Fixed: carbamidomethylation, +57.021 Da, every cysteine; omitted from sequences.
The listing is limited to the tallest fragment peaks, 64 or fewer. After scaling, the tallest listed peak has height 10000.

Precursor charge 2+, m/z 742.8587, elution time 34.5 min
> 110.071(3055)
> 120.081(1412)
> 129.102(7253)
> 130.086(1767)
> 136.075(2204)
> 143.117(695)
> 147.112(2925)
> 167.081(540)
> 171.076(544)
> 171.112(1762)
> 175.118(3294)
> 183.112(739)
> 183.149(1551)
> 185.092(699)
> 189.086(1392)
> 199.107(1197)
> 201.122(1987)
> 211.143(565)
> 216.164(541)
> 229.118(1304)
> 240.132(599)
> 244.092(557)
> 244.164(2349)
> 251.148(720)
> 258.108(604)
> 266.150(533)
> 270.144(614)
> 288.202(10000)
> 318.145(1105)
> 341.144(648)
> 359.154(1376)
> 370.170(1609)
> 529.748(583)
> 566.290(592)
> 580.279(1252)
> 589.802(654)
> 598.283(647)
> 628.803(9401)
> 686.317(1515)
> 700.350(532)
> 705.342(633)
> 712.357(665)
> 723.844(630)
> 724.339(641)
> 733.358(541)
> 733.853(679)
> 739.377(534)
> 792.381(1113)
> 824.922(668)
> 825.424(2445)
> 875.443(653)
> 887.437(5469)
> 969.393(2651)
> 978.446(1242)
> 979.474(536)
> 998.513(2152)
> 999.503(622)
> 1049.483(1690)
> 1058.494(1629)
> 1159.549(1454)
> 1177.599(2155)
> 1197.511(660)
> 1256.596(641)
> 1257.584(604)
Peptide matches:
1) IDPTGNPSHYDIR, probability 0.99
Chemical formula: C64H97N19O22; Monoisotopic mass: 1483.7056 Da; Mass error: -1.8 ppm; Matched intensity: 51%; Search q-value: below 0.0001; Protein match: mitogen-activated protein kinase kinase (100120952, A0A7M7QY60); Position in protein: 222-234; Organism: Nasonia vitripennis; Order not fixed by the main ion series: G5-N6, P7-H9, Y10-D11
Identified fragments: 110.07: imm. H | 136.08: imm. Y | 167.08: internal PS-H2O | 171.11: internal PT-CO | 175.12: y1 | 185.09: internal PS | 199.11: internal PT | 201.12: a2 | 229.12: b2 | 288.20: y2 | 370.17: internal PTGN | 529.75: y9++ | 566.29: y4 | 580.28: y10++ | 598.28: b6 | 628.80: y11++ | 686.32: y12++ | 733.85: parent-H2O++ | 887.44: y7 | 1058.49: y9 | 1159.55: y10 | 1197.51: b11 | 1256.60: y11

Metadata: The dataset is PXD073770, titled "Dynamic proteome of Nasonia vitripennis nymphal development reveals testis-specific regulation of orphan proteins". This sample is of Nasonia vitripennis origin. enzyme=trypsin. Mass spectrometer used: Q Exactive HF.